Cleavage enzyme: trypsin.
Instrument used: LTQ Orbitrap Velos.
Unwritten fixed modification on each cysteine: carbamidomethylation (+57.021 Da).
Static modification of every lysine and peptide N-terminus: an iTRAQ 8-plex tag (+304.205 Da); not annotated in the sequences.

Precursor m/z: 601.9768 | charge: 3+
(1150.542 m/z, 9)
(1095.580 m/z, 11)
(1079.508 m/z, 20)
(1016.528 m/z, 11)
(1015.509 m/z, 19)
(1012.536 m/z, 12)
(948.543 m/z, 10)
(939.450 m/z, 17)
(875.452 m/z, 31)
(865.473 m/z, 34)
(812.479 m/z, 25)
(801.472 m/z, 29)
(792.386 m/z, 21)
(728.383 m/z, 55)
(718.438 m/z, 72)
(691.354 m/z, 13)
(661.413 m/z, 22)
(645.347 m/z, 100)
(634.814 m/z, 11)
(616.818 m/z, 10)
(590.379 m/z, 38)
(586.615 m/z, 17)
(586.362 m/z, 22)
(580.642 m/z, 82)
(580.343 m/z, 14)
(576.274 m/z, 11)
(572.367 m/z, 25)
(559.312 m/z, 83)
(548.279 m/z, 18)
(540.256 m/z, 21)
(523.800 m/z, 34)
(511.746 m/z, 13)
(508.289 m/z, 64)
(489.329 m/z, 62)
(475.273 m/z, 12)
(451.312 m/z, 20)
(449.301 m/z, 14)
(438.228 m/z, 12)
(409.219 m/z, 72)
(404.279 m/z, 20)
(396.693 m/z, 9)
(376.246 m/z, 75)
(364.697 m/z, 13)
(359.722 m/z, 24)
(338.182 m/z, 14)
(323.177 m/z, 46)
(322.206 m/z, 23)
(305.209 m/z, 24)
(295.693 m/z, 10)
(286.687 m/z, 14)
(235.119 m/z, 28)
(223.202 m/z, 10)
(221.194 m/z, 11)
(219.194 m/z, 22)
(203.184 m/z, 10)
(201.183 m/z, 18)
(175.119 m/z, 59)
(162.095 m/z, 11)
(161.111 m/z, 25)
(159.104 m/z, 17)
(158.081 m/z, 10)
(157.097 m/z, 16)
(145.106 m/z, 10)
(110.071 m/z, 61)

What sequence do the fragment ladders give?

With a charge of 3+, the precursor at m/z 601.9768 amounts to 1802.909 Da as a neutral molecule.

Series: y; read from: C-terminus; start: water plus a proton (19.018):
y1 175.119: +156.101 = R
y2 338.182: +163.063 = Y
y3 409.219: +71.037 = A
y4 508.289: +99.070 = V
y5 645.347: +137.058 = H
y6 792.386: +147.039 = M(+15.99)
y7 939.450: +147.064 = F
End of the y ladder to MH+: 864.47 = an open gap

We read the b series from the N-terminus, starting from a proton (1.007):
b1 376.246: +375.239 = A with the terminal +304.21
b2 489.329: +113.083 = L/I
b3 590.379: +101.050 = T
b4 661.413: +71.034 = A
b5 718.438: +57.025 = G
b6 865.473: +147.035 = M(+15.99)
b7 1012.536: +147.063 = F

Matched to ALTAGM[Oxidation]FM[Oxidation]HVAYR, 1802.911 Da calc. The ladders do not distinguish L from I.

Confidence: almost certain
Annotation: 110.071 is imm H | 175.119 is y1 | 323.177 is y5 2+ | 338.182 is y2 | 364.697 is y6-CH4SO 2+ | 376.246 is b1 | 396.693 is y6 2+ | 409.219 is y3 | 489.329 is b2 | 508.289 is y4 | 572.367 is b3-H2O | 580.642 is parent-CH4SO 3+ | 590.379 is b3 | 645.347 is y5 | 661.413 is b4 | 718.438 is b5 | 728.383 is y6-CH4SO | 792.386 is y6 | 801.472 is b6-CH4SO | 865.473 is b6 | 875.452 is y7-CH4SO | 939.450 is y7 | 948.543 is b7-CH4SO | 1012.536 is b7 | 1079.508 is y9-CH4SO | 1095.580 is b8-CH4SO | 1150.542 is y10-CH4SO